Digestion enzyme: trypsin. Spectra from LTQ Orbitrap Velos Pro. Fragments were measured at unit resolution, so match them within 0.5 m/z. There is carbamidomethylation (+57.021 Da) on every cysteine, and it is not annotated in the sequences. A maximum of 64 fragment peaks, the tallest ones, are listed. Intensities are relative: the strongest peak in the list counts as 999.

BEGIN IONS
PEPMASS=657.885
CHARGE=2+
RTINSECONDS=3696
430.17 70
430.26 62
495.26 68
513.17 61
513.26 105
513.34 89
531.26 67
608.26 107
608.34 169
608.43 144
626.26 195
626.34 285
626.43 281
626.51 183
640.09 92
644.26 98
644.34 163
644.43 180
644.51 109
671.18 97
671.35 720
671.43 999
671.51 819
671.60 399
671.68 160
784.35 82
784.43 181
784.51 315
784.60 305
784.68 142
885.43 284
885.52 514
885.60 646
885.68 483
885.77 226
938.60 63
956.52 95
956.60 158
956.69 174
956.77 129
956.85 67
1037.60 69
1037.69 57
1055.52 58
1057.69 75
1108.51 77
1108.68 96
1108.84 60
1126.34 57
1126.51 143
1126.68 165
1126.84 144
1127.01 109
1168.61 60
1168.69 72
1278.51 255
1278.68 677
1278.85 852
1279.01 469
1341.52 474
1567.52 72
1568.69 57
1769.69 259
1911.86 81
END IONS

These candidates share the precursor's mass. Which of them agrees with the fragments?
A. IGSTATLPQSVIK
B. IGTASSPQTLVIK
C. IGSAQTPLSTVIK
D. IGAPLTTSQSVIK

Choice A, IGSTATLPQSVIK.

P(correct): 0.99
Annotated peaks: {"b5": 430.17, "b6-18": 513.26, "b6": 531.26, "b7-18": 626.34, "b7": 644.43, "y6": 671.43, "y7": 784.51, "y8": 885.60, "y9": 956.77, "b11-18": 1037.60, "b11": 1055.52, "y10": 1057.69, "y11-18": 1126.68, "b12": 1168.69}